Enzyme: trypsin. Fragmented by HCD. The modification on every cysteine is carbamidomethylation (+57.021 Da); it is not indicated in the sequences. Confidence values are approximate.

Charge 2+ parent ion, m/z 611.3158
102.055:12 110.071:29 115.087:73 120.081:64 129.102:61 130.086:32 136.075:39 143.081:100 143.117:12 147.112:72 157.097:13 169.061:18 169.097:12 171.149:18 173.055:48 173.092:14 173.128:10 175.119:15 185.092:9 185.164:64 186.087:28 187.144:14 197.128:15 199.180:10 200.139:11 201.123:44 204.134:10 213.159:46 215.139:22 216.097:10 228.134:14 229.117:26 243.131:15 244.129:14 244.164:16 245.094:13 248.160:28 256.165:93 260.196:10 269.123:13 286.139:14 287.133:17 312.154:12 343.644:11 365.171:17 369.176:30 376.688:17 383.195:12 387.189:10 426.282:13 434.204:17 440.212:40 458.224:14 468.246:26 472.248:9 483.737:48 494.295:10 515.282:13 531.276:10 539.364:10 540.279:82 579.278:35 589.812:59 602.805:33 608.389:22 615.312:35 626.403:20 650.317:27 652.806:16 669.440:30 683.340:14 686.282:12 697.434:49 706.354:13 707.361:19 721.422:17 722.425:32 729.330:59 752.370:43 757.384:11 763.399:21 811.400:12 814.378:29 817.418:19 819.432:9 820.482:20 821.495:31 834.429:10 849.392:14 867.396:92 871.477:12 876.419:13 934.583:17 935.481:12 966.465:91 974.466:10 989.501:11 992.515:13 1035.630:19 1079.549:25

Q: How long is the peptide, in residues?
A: The peptide has 10 residues.

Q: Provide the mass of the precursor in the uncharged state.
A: The neutral mass is 1220.617 Da, from (m/z − 1.00728) × 2.

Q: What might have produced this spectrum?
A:
#1 [Carbamyl]-VLVDHFGYTK (99%)

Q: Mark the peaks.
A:
y1: 147.112
y2: 248.160
y4: 468.246
y5: 615.312
y6: 752.370
y6^2: 376.688
y7: 867.396
y7^2: 434.204
y8: 966.465
y8^2: 483.737
y9: 1079.549
y9^2: 540.279
b1: 143.081
b2: 256.165
b7: 811.400
b8: 974.466
y1-H2O: 129.102
y1-NH3: 130.086
y7-H2O: 849.392
y9-H2O^2: 531.276
a1: 115.087
precursor-NH3^2: 602.805
internal LV-CO: 185.164
internal LV: 213.159
imm. H: 110.071
imm. F: 120.081
imm. Y: 136.075

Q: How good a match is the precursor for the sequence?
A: Calculation gives m/z 611.3168, hence an error of -1.6 ppm.